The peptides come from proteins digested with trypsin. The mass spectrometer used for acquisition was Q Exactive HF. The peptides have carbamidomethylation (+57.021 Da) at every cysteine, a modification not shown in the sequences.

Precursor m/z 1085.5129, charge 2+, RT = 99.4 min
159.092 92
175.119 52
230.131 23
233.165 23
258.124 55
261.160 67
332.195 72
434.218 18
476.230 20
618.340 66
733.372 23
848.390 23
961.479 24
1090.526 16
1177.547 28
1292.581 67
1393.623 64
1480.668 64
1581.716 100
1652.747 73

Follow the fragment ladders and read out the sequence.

The 2+ precursor ion, m/z 1085.5129, has neutral mass 2169.011 Da.

y series, C-terminal residue first, counted from water plus a proton (19.018):
y1 175.119: +156.101 = R
y3 434.218: +259.099 = possibly C(+57.02) + V, or M + Q (order not shown)
y5 618.340: +184.122 = possibly A + L/I (order not shown)
y6 733.372: +115.032 = D
y7 848.390: +115.018 = D
y8 961.479: +113.089 = L/I
y9 1090.526: +129.047 = E
y10 1177.547: +87.021 = S
y11 1292.581: +115.034 = D
y12 1393.623: +101.042 = T
y13 1480.668: +87.045 = S
y14 1581.716: +101.048 = T
y15 1652.747: +71.031 = A
Subtract the last y ion from the whole peptide (MH+): 517.27 = a gap that this step does not resolve

b ions: N-terminus first, starting mass one proton (1.007):
b2 261.160: +260.153 = possibly F + L/I (order not shown)
b3 332.195: +71.035 = A

Across the two ladders, b 332.195 to the complement of y 1652.747: 186.08 = W

Partial sequence: [gap 260.153]AWATSTDSELDD[gap 184.122][gap 259.099]R. Leu and Ile weigh the same, so both are written L.

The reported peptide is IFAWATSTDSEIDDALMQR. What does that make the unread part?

260.153: IF, 260.152 by calculation
184.122: AL, 184.121 by calculation
259.099: MQ, 259.099 by calculation
Its calculated mass is 2169.005 Da, and the precursor gives 2169.011.

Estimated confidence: very high
Matched peaks: 159.092: imm(W) | 175.119: y1 | 230.131: internal AW-28 | 233.165: a2 | 258.124: internal AW | 261.160: b2 | 332.195: b3 | 434.218: y3 | 476.230: internal FAWA | 618.340: y5 | 733.372: y6 | 848.390: y7 | 961.479: y8 | 1090.526: y9 | 1177.547: y10 | 1292.581: y11 | 1393.623: y12 | 1480.668: y13 | 1581.716: y14 | 1652.747: y15